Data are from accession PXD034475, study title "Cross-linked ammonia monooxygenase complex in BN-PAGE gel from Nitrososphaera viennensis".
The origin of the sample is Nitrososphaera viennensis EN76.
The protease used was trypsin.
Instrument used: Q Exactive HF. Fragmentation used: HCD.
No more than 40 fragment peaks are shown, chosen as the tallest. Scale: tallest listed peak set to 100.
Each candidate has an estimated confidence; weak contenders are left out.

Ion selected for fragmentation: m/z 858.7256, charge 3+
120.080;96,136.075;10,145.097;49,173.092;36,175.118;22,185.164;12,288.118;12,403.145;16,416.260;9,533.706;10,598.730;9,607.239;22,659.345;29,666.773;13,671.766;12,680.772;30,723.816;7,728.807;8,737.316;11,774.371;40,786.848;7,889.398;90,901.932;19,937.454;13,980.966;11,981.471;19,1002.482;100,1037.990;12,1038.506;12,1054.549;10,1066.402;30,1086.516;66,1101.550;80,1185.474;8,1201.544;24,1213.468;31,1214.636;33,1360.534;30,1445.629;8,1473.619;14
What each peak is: none
Match: no reliable match
Measured neutral mass: 2573.155 Da